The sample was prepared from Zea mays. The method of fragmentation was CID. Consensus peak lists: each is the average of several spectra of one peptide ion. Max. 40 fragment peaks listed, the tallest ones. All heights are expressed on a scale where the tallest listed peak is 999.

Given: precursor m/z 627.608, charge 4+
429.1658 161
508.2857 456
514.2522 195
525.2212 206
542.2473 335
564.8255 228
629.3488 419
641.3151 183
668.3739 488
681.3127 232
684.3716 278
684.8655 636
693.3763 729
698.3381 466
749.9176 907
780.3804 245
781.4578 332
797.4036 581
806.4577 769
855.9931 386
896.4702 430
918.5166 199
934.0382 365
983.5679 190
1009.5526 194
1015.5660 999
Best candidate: AAGDNIVGVVLLQELPHLSHLGVR
Confidence: 99%
Other candidates: none in contention
Modified residues: none
Share of listed intensity explained: 100%
Backbone bonds with an ion: 14 of 23
Residues whose order the peaks leave open: A1-N5, S19-R24
Annotation: {"429.1658": "b(5)", "508.2857": "y(9)²⁺", "514.2522": "a(6)", "525.2212": "b(6)-NH3", "542.2473": "b(6)", "564.8255": "y(10)²⁺", "629.3488": "y(11)²⁺", "641.3151": "b(7)", "668.3739": "y(6)", "681.3127": "b(8)-NH3", "684.3716": "y(12)-H2O²⁺", "684.8655": "y(12)-NH3²⁺", "693.3763": "y(12)²⁺", "698.3381": "b(8)", "749.9176": "y(13)²⁺", "780.3804": "b(9)-NH3", "781.4578": "y(7)", "797.4036": "b(9)", "806.4577": "y(14)²⁺", "855.9931": "y(15)²⁺", "896.4702": "b(10)", "918.5166": "y(8)", "934.0382": "y(17)²⁺", "983.5679": "y(18)²⁺", "1009.5526": "b(11)", "1015.5660": "y(9)"}